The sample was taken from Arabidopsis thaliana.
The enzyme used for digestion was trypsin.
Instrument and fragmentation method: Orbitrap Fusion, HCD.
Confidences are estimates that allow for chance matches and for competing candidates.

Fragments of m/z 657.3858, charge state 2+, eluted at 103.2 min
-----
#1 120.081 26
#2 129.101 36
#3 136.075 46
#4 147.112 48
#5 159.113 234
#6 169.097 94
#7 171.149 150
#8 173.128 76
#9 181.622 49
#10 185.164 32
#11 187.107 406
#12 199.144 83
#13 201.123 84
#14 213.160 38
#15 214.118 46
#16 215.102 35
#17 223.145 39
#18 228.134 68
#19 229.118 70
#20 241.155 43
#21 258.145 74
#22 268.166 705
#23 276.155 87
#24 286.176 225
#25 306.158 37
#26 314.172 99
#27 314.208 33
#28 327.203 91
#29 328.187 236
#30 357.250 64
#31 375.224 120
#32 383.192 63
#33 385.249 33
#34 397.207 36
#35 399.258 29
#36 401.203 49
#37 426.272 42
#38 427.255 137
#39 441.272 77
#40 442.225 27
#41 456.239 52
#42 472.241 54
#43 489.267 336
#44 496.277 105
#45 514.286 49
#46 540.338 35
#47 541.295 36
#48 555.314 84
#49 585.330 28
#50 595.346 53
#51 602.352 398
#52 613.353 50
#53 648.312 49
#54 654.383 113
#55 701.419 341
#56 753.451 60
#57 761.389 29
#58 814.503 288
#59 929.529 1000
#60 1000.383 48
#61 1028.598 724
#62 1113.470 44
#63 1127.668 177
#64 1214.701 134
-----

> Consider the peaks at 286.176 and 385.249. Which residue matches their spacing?
The step is 99.073; valine (V) has residue mass 99.068 and matches it.

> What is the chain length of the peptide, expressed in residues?
12 residues long.

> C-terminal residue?
Lysine [K].

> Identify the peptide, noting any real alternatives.
1. VSVVDLVINVEK | very strong

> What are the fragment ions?
y1 +K = 147.112; y2 +E = 276.155; y3 +V = 375.224; y4 +N = 489.267; y5 +I = 602.352; y6 +V = 701.419; y7 +L = 814.503; y8 +D = 929.529; y9 +V = 1028.598; y10 +V = 1127.668; y11 +S = 1214.701; b2 +VS = 187.107; b3 +V = 286.176; b4 +V = 385.249; b6 +DL = 613.353; y1-18 = 129.101; y2-18 = 258.145; y4-17 = 472.241; b2-18 = 169.097; b3-18 = 268.166; b6-18 = 595.346; a2 = 159.113; a4 = 357.250; VV-28 internal = 171.149; LV-28 internal = 185.164; VV internal = 199.144; DL-28 internal = 201.123; LV internal = 213.160; NV internal = 214.118; VD internal = 215.102; IN internal = 228.134; DL internal = 229.118; VVD internal = 314.172; VIN internal = 327.203; VDL internal = 328.187; SVVD internal = 401.203; VINV internal = 426.272; VVDL internal = 427.255; DLVI internal = 441.272

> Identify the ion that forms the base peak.
The signal at m/z 929.529 corresponds to y8, namely the last 8 residues (DLVINVEK), charge 1+.